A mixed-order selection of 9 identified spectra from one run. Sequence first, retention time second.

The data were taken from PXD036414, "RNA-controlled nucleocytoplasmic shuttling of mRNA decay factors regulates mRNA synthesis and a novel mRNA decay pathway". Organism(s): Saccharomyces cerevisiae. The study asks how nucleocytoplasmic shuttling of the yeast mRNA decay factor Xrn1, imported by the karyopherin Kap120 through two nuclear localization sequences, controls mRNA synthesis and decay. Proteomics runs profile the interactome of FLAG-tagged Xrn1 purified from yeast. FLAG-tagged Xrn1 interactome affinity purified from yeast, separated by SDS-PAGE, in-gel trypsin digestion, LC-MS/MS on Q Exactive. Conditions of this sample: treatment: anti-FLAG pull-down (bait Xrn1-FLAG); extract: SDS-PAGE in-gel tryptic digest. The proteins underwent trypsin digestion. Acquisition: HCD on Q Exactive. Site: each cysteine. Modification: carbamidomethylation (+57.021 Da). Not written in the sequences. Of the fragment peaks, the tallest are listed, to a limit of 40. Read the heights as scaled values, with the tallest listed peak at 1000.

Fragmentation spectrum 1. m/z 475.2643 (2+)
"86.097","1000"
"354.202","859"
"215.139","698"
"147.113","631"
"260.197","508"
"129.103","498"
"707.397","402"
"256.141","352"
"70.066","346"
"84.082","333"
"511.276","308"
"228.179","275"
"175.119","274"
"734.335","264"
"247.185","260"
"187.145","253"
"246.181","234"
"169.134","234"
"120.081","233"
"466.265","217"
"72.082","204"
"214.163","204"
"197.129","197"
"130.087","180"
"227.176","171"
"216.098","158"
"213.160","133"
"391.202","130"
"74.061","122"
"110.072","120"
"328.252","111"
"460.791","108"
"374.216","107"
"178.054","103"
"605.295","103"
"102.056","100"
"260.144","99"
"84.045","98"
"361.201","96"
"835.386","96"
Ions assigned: 70.066 immonium P; 72.082 immonium V; 84.045 immonium E-H2O; 86.097 immonium L/I; 102.056 a1; 110.072 immonium H; 169.134 int. PV-CO; 175.119 y1; 197.129 int. PV; 215.139 a2; 256.141 y4(2+); 354.202 y6(2+); 374.216 y3; 466.265 parent-H2O(2+); 511.276 y4; 707.397 y6
Possible identities:
  ELPVHAQR: 0.90
Retention time: 52.9 min

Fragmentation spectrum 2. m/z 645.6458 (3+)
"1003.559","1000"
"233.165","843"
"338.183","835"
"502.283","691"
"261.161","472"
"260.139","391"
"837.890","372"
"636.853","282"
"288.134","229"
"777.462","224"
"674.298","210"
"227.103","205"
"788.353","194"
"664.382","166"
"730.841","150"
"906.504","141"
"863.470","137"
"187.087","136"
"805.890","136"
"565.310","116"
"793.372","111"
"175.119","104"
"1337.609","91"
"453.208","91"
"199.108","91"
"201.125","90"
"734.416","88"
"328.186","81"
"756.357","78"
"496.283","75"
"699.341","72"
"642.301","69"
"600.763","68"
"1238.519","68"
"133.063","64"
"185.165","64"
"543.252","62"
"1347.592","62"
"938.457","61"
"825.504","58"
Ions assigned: 175.119 y1; 233.165 a2; 261.161 b2; 328.186 int. LVD; 338.183 y2; 453.208 y3; 543.252 y8(2+); 600.763 y9(2+); 642.301 y10-CH4SO(2+); 674.298 y10(2+); 730.841 y11(2+); 756.357 y12-CH4SO(2+); 788.353 y12(2+); 805.890 y13-CH4SO(2+); 837.890 y13(2+); 938.457 y7; 1347.592 y10
Possible identities:
  FLVDIFDM(+15.99)DEKIDYR: 0.99
Retention time: 105.2 min

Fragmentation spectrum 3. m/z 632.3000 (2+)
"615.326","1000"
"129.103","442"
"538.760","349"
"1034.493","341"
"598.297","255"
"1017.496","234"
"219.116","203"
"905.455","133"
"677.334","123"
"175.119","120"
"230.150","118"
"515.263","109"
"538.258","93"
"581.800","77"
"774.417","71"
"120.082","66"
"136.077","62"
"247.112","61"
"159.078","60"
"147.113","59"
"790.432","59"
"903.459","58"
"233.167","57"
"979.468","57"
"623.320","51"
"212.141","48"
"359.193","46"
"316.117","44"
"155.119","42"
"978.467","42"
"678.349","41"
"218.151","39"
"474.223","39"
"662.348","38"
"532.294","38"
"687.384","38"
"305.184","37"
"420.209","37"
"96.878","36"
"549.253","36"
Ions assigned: 175.119 y1; 219.116 a2; 247.112 b2; 687.384 y6; 774.417 y7; 903.459 y8; 1017.496 y9
Possible identities:
  M(+15.99)VNESDNIVAR: 0.90
Retention time: 60.6 min

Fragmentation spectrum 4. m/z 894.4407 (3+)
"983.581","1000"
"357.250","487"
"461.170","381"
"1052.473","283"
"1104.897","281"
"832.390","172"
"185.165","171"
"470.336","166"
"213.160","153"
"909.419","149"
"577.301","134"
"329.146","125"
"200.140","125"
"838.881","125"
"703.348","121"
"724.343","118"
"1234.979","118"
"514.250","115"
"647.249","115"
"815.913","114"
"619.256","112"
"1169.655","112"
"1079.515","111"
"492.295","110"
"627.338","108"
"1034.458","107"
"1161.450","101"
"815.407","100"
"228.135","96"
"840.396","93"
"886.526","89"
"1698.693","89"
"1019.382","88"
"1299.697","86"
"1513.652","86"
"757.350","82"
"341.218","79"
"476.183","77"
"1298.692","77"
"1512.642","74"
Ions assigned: 329.146 b3; 341.218 y6-NH3(2+); 357.250 y3; 461.170 int. PSM(+15.99)E; 470.336 y4; 476.183 b4; 492.295 y9(2+); 514.250 int. PTSLD; 627.338 int. PTSLDI; 647.249 int. PSM(+15.99)EW; 703.348 b6; 815.407 y14(2+); 815.913 y14(2+) isotope; 832.390 b7; 886.526 y8; 983.581 y9; 1034.458 b9-H2O; 1052.473 b9; 1169.655 y10; 1298.692 y11; 1299.697 y11 isotope; 1512.642 b13; 1513.652 b13 isotope; 1698.693 b14
Possible identities:
  (+42.01)-TNAM(+15.99)KVEGYPSM(+15.99)EWPTSLDIPLK: 0.90
Retention time: 102.7 min

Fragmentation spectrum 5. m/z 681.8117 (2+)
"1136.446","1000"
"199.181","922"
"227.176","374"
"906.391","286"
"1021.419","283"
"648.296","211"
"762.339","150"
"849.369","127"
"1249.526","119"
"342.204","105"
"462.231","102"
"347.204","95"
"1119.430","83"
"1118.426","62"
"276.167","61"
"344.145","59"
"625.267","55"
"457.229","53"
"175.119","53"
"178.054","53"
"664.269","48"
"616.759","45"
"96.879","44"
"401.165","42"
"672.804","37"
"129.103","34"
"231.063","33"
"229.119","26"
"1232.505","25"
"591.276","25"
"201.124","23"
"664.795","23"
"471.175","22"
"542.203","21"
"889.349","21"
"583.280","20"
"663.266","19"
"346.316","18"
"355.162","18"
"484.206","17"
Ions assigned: 175.119 y1; 199.181 a2; 201.124 int. LD-CO; 227.176 b2; 229.119 int. LD; 231.063 int. DD; 276.167 y2; 342.204 b3; 344.145 int. LDD; 347.204 y3; 401.165 int. LDDG; 457.229 b4; 462.231 y4; 591.276 y5; 616.759 y12-NH3(2+); 625.267 y12(2+); 648.296 y6; 672.804 parent-H2O(2+); 762.339 y7; 849.369 y8; 906.391 y9; 1021.419 y10; 1118.426 y11-H2O; 1119.430 y11-H2O isotope; 1136.446 y11; 1232.505 y12-NH3; 1249.526 y12
Possible identities:
  ILDDGSNGEDATR: 0.99
Retention time: 55.8 min

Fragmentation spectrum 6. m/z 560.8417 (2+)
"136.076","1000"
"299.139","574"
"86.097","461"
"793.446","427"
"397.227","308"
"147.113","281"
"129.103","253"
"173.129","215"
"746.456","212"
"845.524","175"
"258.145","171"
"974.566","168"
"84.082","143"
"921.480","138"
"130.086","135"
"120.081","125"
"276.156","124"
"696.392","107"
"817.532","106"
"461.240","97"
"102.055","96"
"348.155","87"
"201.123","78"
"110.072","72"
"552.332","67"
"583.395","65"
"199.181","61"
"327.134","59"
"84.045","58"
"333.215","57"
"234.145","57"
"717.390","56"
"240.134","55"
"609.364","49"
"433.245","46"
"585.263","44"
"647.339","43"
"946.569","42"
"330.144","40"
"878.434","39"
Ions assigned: 84.045 immonium E-H2O; 84.082 immonium K-NH3; 86.097 immonium L/I; 102.055 immonium E; 129.103 y1-H2O; 130.086 y1-NH3; 136.076 immonium Y; 147.113 y1; 173.129 int. LS-CO; 201.123 int. LS; 258.145 y2-H2O; 276.156 y2; 552.332 parent-NH3(2+); 583.395 b5; 746.456 b6; 817.532 a7; 845.524 b7; 946.569 y8-H2O; 974.566 b8
Possible identities:
  RILLSYVEK: 0.99
Retention time: 79.5 min

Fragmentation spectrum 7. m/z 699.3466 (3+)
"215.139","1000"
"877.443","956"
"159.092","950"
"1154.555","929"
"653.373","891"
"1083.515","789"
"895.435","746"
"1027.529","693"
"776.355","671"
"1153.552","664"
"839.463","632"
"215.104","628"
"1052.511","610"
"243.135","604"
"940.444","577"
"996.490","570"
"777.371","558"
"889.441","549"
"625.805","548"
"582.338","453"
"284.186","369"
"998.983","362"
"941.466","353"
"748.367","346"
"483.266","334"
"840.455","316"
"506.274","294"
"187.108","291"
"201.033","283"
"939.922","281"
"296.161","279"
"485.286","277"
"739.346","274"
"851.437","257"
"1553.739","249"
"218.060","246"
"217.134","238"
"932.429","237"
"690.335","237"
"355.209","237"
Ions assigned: 159.092 immonium W; 187.108 a2; 215.104 b2; 355.209 y3; 483.266 y4; 582.338 y5; 653.373 y6; 777.371 y13(2+); 839.463 y7; 940.444 b8; 941.466 y16(2+); 998.983 y17(2+); 1027.529 y9; 1553.739 y13
Possible identities:
  VDEAKPNWESTWAVQHAK: 0.99
Retention time: 79.4 min

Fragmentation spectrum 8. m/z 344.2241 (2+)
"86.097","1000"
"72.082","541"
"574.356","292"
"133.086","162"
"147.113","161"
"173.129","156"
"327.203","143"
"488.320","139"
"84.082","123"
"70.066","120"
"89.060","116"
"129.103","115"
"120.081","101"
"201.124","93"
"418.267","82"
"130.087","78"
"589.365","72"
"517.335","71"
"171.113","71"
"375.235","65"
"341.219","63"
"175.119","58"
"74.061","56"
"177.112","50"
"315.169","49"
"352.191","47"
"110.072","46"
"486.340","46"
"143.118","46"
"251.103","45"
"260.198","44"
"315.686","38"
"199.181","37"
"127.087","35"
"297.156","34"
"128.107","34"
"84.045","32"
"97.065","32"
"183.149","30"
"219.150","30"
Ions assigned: 72.082 immonium V; 84.082 immonium K-NH3; 86.097 immonium L/I; 129.103 y1-H2O; 130.087 y1-NH3; 143.118 a2; 147.113 y1; 171.113 b2; 201.124 y4-NH3(2+); 260.198 y2; 315.169 int. GVSA; 418.267 y4; 517.335 y5; 574.356 y6
Possible identities:
  LGVSAIK: 0.95
Retention time: 63.4 min

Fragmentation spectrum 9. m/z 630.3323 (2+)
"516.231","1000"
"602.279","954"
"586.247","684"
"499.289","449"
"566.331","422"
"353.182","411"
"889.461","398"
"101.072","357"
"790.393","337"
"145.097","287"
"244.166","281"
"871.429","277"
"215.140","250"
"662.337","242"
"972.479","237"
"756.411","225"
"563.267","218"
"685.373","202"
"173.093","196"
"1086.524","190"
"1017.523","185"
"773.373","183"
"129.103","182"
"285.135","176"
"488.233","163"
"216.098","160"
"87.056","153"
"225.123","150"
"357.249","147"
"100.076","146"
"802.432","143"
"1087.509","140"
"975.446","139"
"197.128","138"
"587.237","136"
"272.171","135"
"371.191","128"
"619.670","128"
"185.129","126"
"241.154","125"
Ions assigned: 101.072 immonium Q; 129.103 y1-H2O; 215.140 a2; 225.123 b2-H2O; 353.182 b3-H2O; 371.191 b3; 563.267 y5; 662.337 y6; 773.373 y7-NH3; 790.393 y7; 889.461 y8; 1017.523 y9
Possible identities:
  ELQVQVEESAK: 0.90
Probably co-isolated: ATNTDAWGPTPK (2+), giving 173.093 b2; 244.166 y2; 499.289 y5; 871.429 y8; 972.479 y9; 1086.524 y10
Retention time: 67.2 min